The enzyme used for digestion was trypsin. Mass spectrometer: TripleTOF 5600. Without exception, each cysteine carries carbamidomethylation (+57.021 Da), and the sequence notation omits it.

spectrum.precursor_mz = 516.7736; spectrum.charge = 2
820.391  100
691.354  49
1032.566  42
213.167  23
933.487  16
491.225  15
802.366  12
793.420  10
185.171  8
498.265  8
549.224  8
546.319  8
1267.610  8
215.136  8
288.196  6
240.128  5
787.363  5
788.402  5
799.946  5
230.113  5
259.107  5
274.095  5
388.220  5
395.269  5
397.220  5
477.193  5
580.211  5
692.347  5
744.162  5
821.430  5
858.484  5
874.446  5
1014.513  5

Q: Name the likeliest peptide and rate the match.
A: VLESLSCPK
ID confidence: 99%

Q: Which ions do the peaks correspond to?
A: 491.225 [y4]; 691.354 [y6]; 802.366 [y7-H2O]; 820.391 [y7]; 933.487 [y8]

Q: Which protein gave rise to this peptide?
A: GDH/6PGL endoplasmic bifunctional protein (H6pd, Q8CFX1), residues 77 to 85.

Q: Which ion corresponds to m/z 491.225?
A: That peak, m/z 491.225, is y4: the last 4 residues (SCPK), charge 1+.

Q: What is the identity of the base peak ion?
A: Ion y7 is the peak at m/z 820.391: the last 7 residues (ESLSCPK), charge 1+.